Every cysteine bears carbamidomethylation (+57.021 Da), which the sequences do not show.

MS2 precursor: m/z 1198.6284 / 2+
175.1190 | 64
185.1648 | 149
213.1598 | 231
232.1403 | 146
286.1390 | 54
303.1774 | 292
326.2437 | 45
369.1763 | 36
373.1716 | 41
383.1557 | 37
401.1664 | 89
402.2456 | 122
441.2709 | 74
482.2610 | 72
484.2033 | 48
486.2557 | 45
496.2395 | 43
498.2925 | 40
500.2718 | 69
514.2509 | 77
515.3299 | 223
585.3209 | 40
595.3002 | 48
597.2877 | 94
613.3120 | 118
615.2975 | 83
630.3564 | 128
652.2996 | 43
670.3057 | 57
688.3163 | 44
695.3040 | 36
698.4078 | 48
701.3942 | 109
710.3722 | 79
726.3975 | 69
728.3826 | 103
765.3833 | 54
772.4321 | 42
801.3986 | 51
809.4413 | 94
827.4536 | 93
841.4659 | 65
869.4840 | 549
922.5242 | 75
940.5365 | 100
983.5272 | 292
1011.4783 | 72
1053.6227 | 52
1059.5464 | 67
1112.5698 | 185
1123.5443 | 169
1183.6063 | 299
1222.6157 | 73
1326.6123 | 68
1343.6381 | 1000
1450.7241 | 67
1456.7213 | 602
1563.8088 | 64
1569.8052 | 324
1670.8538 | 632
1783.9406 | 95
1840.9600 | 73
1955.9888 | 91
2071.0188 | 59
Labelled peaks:
y1 +R 175.1190
y2 +G 232.1403
y3 +A 303.1774
y4 +V 402.2456
y5 +L 515.3299
y6 +D 630.3564
y7 +A 701.3942
y8 +A 772.4321
y9 +P 869.4840
y10 +N 983.5272
y11 +E 1112.5698
y12 +A 1183.6063
y13 +C 1343.6381
y14 +I 1456.7213
y15 +L 1569.8052
y16 +T 1670.8538
y17 +I 1783.9406
y18 +G 1840.9600
y19 +N(+0.98) 1955.9888
y20 +D 2071.0188
b2 +LV 213.1598
b3 +L 326.2437
b4 +D 441.2709
b7 +N(+0.98)GI 726.3975
b8 +T 827.4536
b9 +L 940.5365
b10 +I 1053.6227
y13-NH3 1326.6123
b8-H2O 809.4413
b9-H2O 922.5242
a2 185.1648
a7 698.4078
int(N(+0.98)GI) 286.1390
int(LDN(+0.98)G) 401.1664
Plausible peptides:
* LVLDN(+0.98)GITLICAENPAADLVAGR	99%
Modified residues: deamidation on N5
Molecular formula: C103H174N28O35S
Theoretical neutral mass: 2395.2417 Da
Backbone bonds with an ion: 21 of 22
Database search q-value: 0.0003
Protein: Processing protease (sll2009, P73669)
Protein positions: 10-32
Organism: Synechocystis sp.
Residues the ladder does not order: L1-V2

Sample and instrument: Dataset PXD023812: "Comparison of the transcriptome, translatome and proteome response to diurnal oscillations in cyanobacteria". The sample was taken from Synechocystis sp. PCC 6803 substr. GT-I. Conditions of this sample: strain: PCC 6803 substrain GT-I; material: cells; medium: BG-11; setting: turbidostat photobioreactor, artificial day-night light regime, 7% CO2. Protease used: trypsin. MS2 spectra: HCD, acquired on Q Exactive HF.